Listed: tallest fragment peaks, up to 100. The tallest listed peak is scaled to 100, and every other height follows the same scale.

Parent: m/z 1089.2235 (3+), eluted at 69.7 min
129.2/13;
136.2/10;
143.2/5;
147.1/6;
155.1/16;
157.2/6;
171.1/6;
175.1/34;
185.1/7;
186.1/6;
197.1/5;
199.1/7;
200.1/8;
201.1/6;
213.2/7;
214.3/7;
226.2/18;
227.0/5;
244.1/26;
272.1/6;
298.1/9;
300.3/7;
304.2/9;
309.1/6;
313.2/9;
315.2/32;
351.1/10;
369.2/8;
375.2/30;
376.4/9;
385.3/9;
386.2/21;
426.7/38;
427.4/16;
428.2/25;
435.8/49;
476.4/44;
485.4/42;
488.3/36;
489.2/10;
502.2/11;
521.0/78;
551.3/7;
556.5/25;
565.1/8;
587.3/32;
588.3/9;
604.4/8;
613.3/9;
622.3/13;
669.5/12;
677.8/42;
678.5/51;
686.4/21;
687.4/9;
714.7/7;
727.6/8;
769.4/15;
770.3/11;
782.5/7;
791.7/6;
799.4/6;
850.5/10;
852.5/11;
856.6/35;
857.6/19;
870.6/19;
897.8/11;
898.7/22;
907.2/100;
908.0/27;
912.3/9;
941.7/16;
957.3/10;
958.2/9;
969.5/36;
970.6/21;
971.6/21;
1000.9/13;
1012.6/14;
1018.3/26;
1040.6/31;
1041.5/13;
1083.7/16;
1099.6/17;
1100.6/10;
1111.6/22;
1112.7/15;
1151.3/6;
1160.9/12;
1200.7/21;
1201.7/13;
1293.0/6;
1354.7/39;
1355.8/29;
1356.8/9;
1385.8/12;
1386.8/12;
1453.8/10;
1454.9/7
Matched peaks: 129.2 [a1] | 157.2 [y1-H2O] | 175.1 [y1] | 197.1 [b2-NH3] | 304.2 [y2] | 351.1 [b3] | 375.2 [y3] | 376.4 [y3 iso1] | 385.3 [b7^2] | 435.8 [b8^2] | 485.4 [b9^2] | 488.3 [y4] | 489.2 [y4 iso1] | 521.0 [b10^2] | 551.3 [b5] | 556.5 [b11^2] | 587.3 [y5] | 588.3 [y5 iso1] | 604.4 [b6-H2O] | 622.3 [b6] | 677.8 [b13^2] | 686.4 [y6] | 687.4 [y6 iso1] | 727.6 [b14^2] | 769.4 [b7] | 782.5 [y7-NH3] | 799.4 [y7] | 852.5 [b8-H2O] | 856.6 [y8] | 857.6 [y8 iso1] | 870.6 [b8] | 907.2 [y18^2] | 969.5 [b9 or b20^2] | 971.6 [y9] | 1018.3 [y30^3] | 1040.6 [b10] | 1041.5 [b10 iso1] | 1099.6 [y10] | 1100.6 [y10 iso1] | 1111.6 [b11] | 1112.7 [b11 iso1] | 1200.7 [y11] | 1201.7 [y11 iso1] | 1354.7 [b13] | 1355.8 [b13 iso1] | 1385.8 [y13] | 1386.8 [y13 iso1] | 1453.8 [b14] | 1454.9 [b14 iso1]
Suggested sequence: RGHVTAFTVAAQDVPGASDGQTQDGLVVIAER
Posterior probability: 99%
Modified residues: none
Formula: C139H225N43O48
Error: -0.0 ppm
Explained intensity: 61%
Bonds covered: 23 of 31
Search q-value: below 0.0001
Source protein: Acyl-AMP synthetase (MSMEI_3384, I7G1Y7)

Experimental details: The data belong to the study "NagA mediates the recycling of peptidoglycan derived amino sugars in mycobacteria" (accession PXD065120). Taxonomy: Mycolicibacterium smegmatis. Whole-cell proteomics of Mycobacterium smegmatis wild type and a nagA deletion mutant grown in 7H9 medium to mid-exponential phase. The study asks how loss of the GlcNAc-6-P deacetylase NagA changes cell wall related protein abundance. Experimental condition: material: whole cells; medium: Middlebrook 7H9; time: mid-exponential phase (OD600 0.8); genotype: wild type. The peptides come from proteins digested with trypsin. The spectra were recorded on Orbitrap Fusion. Fragment masses are of low resolution, good to about 0.5 m/z.